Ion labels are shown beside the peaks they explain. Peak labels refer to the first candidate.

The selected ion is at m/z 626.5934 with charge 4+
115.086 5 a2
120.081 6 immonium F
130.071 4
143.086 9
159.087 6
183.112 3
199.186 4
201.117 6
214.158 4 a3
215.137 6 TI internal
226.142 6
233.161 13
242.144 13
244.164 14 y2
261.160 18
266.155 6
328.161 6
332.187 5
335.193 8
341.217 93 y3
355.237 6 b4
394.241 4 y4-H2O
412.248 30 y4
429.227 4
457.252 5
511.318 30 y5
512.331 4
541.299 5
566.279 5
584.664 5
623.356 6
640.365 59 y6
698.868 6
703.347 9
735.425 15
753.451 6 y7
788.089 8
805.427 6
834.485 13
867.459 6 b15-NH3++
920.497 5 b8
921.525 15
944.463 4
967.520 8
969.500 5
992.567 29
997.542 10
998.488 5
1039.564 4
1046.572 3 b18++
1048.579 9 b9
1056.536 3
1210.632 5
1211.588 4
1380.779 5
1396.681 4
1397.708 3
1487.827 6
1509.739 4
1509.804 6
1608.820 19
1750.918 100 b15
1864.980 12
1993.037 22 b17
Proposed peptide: AAVLWELHKPFTIEDIEVAPPK - 90%
Modifications: none
Theoretical neutral mass: 2502.3522 Da
Error: -3.1 ppm
Share of listed intensity explained: 54%
Bond coverage: 9 of 21
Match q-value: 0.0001
Observed mass: 2502.344 Da
Order not fixed by the main ion series: A1-L4, W5-H8, P10-D15, P21-K22

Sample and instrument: The protease used was trypsin.